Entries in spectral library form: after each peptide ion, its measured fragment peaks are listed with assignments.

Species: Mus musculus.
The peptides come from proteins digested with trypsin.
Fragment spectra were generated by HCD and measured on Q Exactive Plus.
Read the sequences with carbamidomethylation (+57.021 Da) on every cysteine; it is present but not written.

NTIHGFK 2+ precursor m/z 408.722
70.029 4
70.066 7
72.081 12
74.061 8 imm T
84.045 6
84.081 21 imm K-17
86.097 100 imm L/I
87.056 10 a1
88.040 14
101.071 5
102.055 4
110.071 11 imm H
129.066 3
129.102 24 y1-18
130.086 11 y1-17
131.118 17
136.076 9
143.081 4
147.113 18 y1
171.076 6
175.119 7
187.108 4
187.144 10 internal TI-28
188.102 8 a2
195.087 4 internal HG
197.128 3 internal TI-18
198.087 4 b2-18
215.139 4 internal TI
216.098 7 b2
225.123 7
234.144 3
242.149 9
244.165 4
244.634 3 y4(2+)
251.102 7
251.149 3 internal IH
258.145 3
262.151 4
274.187 7
294.182 3 y2
308.172 3 internal IHG
333.177 3
334.677 3
342.156 3 internal HGF
343.186 4 y6-17(2+)
347.686 3
351.202 11 y3
356.692 4
382.689 3
400.213 3
466.279 3
488.260 14 y4
498.247 3
504.279 4
557.295 4
574.318 5
575.312 21
601.344 9 y5
604.302 4
685.352 4
686.345 8
702.385 5 y6
703.369 6
712.380 3
Est. probability: 0.99

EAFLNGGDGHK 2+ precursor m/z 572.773
84.045 19 imm E-18
84.081 39 imm K-17
86.097 92 imm L/I
101.071 12
102.055 23 a1
110.071 33 imm H
120.081 100 imm F
129.102 70 y1-18
130.086 20 y1-17
136.076 14
147.113 42 y1
155.082 17
159.076 7
169.133 20
173.092 30 a2
175.119 37
183.076 16 b2-18
185.128 10
197.127 9
200.139 10
201.086 46 b2
218.149 25
233.165 19 internal FL-28
240.134 9
255.145 13
256.128 14
258.145 9
260.197 25
261.159 10 internal FL
272.171 7
284.172 8 y2
309.122 8
312.192 10
313.193 15
314.170 22
315.166 7
327.202 36
330.143 13 b3-18
341.192 20 y3
343.208 39
348.155 21 b3
355.197 18
372.187 22
398.239 13
408.223 14
414.270 24
416.187 9
426.232 22
458.234 15
472.732 9 y9(2+)
473.235 14
513.237 8 y5
554.370 11
570.263 37 y6
593.306 9
594.304 10
666.292 9 y7-18
667.278 23 y7-17
684.304 70 y7
752.347 16
780.367 8 y8-17
797.388 32 y8
944.454 12 y9
945.470 9
Est. probability: 0.99

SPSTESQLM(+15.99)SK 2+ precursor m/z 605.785
84.045 11 imm E-18
84.081 24 imm K-17
86.097 18 imm L/I
101.071 7 imm Q
102.055 10 imm E
110.072 12
116.071 7
129.102 33 y1-18
130.086 11 y1-17
143.082 7
147.113 21 y1
157.097 100 a2
161.092 7 internal ST-28
171.076 13 internal ST-18
175.119 24
185.092 80 b2
189.087 11 internal ST
203.103 24 internal TE-28
213.087 6 internal TE-18
216.098 9 internal SQ
216.133 6 y2-18
231.097 20 internal TE
234.145 22 y2
236.103 7
254.113 21 b3-18
268.129 8
272.124 18 b3
317.181 10 y3-64
319.165 6
337.151 13
343.209 10
355.160 14 b4-18
359.193 20
361.197 13
381.180 26 y3
430.268 7 y4-64
461.220 7 y8-18(2+)
484.203 9 b5-18
490.240 26
494.265 19 y4
502.216 8 b5
530.270 10 y10-64(2+)
534.208 6
547.273 6
562.268 27 y10(2+)
578.771 9
588.246 9
589.238 6
596.320 10
596.777 7 prec-18(2+)
622.326 7 y5
645.356 23 y6-64
709.354 50 y6
774.400 21 y7-64
820.386 6 y7-18
838.397 30 y7
875.445 24 y8-64
878.377 8
939.444 32 y8
962.478 38 y9-64
979.422 12
994.537 8
1008.468 9 y9-18
1026.475 46 y9
Est. probability: 0.99

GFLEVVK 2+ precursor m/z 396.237
56.050 6
60.045 4
69.071 5
70.066 100
72.081 42 imm V
74.060 6
84.045 7 imm E-18
84.081 25 imm K-17
86.097 92 imm L/I
88.039 3
97.065 4
99.044 4
101.071 4
102.055 5 imm E
104.053 4
110.071 14
112.087 4
120.081 78 imm F
129.102 25 y1-18
130.065 4
130.086 14 y1-17
136.075 14
147.112 27 y1
159.091 18
169.133 38
170.059 5
171.149 13
173.128 5
175.118 20
177.102 45 a2
183.148 8
187.144 11
197.128 15
199.144 4
205.097 8 b2
211.143 5
215.139 5
229.117 4
233.164 4
243.133 13
246.181 12 y2
249.097 4
266.124 12
274.118 4
284.123 4
288.170 6
288.202 7
316.164 7
333.191 28
342.202 10 internal LEV
345.248 5 y3
362.170 3
381.214 5
385.254 4
448.217 4
451.265 15
459.221 5
474.291 9 y4
489.320 4
579.287 6
587.375 16 y5
593.365 6
595.286 8
694.355 5
Est. probability: 0.98

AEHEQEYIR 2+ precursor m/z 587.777
84.045 6 imm E-18
84.081 29
86.097 56 imm L/I
101.071 6 imm Q
102.055 13 imm E
110.071 100 imm H
129.102 49
130.086 10
136.075 11 imm Y
145.097 6
147.113 18
155.081 10
156.077 5
157.133 9
158.092 8 y1-17
173.092 22 a2
175.119 52 y1
185.128 15
200.139 7
201.086 8 b2
215.139 19
226.118 6
239.114 8 internal EH-28
242.150 5
243.133 9
249.097 13 internal EH-18
258.145 5
267.108 24 internal EH
271.176 7 y2-17
272.173 6
288.202 8 y2
301.187 12
320.135 12 b3-18
338.145 26 b3
343.209 12
377.157 5 internal HEQ-18
383.215 10
395.166 5 internal HEQ
408.691 5
451.266 13 y3
467.185 7 b4
469.726 7
487.737 95 y7(2+)
543.250 8 y8-18(2+)
570.251 9
570.347 12
579.268 7 prec-17(2+)
580.309 14 y4
636.289 6
691.340 6 y5-17
708.366 48 y5
724.290 5 b6
730.330 7
779.379 6
816.374 16
817.365 25
819.386 11
837.407 75 y6
864.388 6
888.390 7
931.392 6
974.468 20 y7
977.473 5
989.448 7
Est. probability: 0.99

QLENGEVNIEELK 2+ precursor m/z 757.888
110.071 14
120.081 16
129.102 29 y1-18
130.086 13 y1-17
136.075 48
147.112 26 y1
155.081 20
156.076 9
159.091 13
173.128 10
175.119 18
196.144 14
197.128 39
201.123 8
214.154 39 a2
215.139 8
216.097 8
224.139 12 b2-18
225.122 16 b2-17
233.091 8
238.117 10
242.148 15 b2
260.196 19 y2
261.086 10
278.113 54
353.180 9 b3-18
354.162 8 b3-17
371.230 10 y3-18
379.160 10
389.242 9 y3
418.241 8
486.218 8 internal NIEE
518.282 21 y4
525.230 18 b5-17
568.777 53
589.235 10
610.297 14
619.305 10
631.365 8 y5
637.240 7
663.903 11
691.387 21
702.317 9
740.352 7
745.408 26 y6
748.376 24
748.883 28 prec-18(2+)
749.381 30 prec-17(2+)
804.470 26
835.406 50
844.478 25 y7
866.401 8 b8-18
873.423 10
982.474 27
986.533 9
1030.542 21 y9
1039.494 41
1127.553 8 y10-17
1136.548 100
1144.582 20 y10
1237.581 19
1256.592 8 y11-17
1273.625 25 y11
1326.795 8
Est. probability: 0.99